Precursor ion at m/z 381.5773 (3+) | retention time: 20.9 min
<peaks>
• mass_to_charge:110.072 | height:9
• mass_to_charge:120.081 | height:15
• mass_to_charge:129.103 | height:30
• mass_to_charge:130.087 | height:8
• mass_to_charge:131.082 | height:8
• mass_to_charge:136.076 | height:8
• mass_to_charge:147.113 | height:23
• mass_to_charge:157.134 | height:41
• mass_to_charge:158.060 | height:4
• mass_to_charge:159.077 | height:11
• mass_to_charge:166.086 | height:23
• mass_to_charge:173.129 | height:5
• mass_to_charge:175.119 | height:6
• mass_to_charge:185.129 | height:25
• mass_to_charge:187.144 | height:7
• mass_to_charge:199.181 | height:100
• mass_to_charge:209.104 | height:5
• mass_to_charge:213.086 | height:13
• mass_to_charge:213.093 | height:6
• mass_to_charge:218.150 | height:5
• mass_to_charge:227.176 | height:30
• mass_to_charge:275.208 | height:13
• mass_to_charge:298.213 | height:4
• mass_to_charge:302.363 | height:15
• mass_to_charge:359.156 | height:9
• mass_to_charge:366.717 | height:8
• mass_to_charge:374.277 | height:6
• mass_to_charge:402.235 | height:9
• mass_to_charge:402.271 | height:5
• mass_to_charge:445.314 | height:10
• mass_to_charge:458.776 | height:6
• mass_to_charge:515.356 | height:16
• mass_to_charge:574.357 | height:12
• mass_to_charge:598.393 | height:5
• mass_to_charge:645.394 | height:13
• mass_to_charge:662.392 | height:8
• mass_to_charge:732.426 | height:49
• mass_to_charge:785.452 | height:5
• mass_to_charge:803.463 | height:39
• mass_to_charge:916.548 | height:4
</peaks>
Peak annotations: 147.113 y1 +K, 275.208 y2 +K, 374.277 y3 +V, 445.314 y4 +A, 574.357 y5 +E, 645.394 y6 +A, 732.426 y7 +S, 366.717 y7^2, 803.463 y8 +A, 402.235 y8^2, 916.548 y9 +L, 458.776 y9^2, 227.176 b2 +LL, 129.103 y1-H2O, 130.087 y1-NH3, 785.452 y8-H2O, 199.181 a2, 131.082 internal AS-CO, 157.134 internal LA-CO, 159.077 internal AS, 185.129 internal LA, 298.213 internal LLA, 359.156 internal ASAE
Match: LLLASAEAVKK (0.99)
Matched intensity: 75%
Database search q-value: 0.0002
Order not shown by the fragments: none

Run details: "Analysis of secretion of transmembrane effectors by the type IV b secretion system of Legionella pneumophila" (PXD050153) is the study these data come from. The sample was obtained from Legionella pneumophila. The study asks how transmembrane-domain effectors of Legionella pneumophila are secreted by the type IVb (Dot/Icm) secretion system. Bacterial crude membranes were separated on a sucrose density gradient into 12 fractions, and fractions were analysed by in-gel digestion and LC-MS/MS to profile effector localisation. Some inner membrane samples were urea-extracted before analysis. Enzyme used for proteolysis: trypsin. Acquired on Q Exactive with HCD.